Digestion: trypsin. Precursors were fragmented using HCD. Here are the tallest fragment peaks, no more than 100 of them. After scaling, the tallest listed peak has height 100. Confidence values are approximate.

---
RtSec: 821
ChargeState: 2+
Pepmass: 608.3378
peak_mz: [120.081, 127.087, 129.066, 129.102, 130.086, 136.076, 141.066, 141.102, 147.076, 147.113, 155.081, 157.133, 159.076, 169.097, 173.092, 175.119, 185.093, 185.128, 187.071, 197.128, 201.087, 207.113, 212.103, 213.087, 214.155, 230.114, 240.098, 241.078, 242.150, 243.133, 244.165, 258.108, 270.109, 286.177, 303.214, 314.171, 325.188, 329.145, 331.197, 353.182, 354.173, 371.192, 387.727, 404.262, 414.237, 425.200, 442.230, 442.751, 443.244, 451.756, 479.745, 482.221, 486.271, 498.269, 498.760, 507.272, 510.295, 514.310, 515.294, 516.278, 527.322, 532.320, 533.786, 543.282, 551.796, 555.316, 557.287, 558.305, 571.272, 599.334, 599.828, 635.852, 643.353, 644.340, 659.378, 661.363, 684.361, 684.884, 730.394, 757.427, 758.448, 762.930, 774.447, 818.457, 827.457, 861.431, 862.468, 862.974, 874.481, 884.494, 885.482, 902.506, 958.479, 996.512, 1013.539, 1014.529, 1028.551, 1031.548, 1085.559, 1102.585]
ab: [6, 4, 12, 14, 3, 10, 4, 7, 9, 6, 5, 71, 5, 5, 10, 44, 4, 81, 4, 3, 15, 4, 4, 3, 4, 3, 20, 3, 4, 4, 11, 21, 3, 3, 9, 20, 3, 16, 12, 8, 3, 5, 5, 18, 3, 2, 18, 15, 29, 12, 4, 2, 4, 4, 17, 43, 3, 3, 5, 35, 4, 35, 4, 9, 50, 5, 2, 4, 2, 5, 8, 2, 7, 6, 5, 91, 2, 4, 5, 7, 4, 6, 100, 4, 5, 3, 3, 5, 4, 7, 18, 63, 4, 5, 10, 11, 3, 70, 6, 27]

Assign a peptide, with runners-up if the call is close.
LAEQLEQTKR [high]

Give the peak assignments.
157.133 [a2], 173.092 [int. AE-CO], 175.119 [y1], 185.128 [b2], 201.087 [int. AE], 212.103 [int. QT-H2O], 214.155 [int. QL-CO], 230.114 [int. QT], 240.098 [int. EQ-H2O], 242.150 [int. QL], 243.133 [int. LE], 258.108 [int. EQ], 286.177 [a3], 303.214 [y2], 314.171 [b3], 329.145 [int. AEQ], 353.182 [int. EQL-H2O], 371.192 [int. EQL], 387.727 [y6++], 404.262 [y3], 414.237 [a4], 425.200 [b4-NH3], 442.230 [b4], 442.751 [y7-H2O++], 443.244 [y7-NH3++], 451.756 [y7++], 507.272 [y8-H2O++], 514.310 [y4-H2O], 515.294 [y4-NH3], 516.278 [y8++], 527.322 [a5], 532.320 [y4], 543.282 [y9-NH3++], 551.796 [y9++], 555.316 [b5], 599.334 [precursor-H2O++], 599.828 [precursor-NH3++], 643.353 [y5-H2O], 644.340 [y5-NH3], 661.363 [y5], 684.361 [b6], 757.427 [y6-NH3], 774.447 [y6], 884.494 [y7-H2O], 885.482 [y7-NH3], 902.506 [y7], 1013.539 [y8-H2O], 1014.529 [y8-NH3], 1031.548 [y8], 1085.559 [y9-NH3], 1102.585 [y9]

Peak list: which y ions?
y1, y2, y3, y4, y5, y6, y7, y8 and y9.

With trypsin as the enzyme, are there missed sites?
Yes, 1: after K9.

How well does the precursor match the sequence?
A theoretical m/z of 608.3382 puts the error at -0.7 ppm.